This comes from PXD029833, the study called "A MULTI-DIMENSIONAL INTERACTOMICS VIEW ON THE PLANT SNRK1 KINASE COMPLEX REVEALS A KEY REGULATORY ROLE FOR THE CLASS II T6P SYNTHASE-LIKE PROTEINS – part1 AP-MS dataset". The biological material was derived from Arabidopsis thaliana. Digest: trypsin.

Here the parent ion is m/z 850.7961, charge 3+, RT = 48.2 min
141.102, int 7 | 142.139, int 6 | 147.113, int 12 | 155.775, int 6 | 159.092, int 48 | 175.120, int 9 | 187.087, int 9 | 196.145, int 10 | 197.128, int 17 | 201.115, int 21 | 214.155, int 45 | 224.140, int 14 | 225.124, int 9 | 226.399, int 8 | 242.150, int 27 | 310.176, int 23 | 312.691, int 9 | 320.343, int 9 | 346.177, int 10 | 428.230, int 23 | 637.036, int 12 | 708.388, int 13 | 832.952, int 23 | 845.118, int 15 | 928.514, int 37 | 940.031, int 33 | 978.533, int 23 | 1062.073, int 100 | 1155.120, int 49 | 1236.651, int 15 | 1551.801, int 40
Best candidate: QLWPFTIISGTAEKPMIVVEYK
Assignment confidence: 0.90
PTMs: none
Elemental formula: C121H188N26O32S
Share of listed intensity explained: 69%
Cleavages seen: 7 of 21
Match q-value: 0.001
Neutral mass: 2549.366 Da
Order taken from the database: Q1-L2, P4-I7, S9-K14, P15-E20
What each peak is:
1062.073,y19++
1155.120,y20++
159.092,W immonium
214.155,a2
1551.801,y14
242.150,b2
428.230,b3
310.176,y2
978.533,y8
832.952,y15++
845.118,precursor-NH3+++
224.140,b2-H2O
708.388,y19+++
147.113,y1
346.177,int PFT
225.124,b2-NH3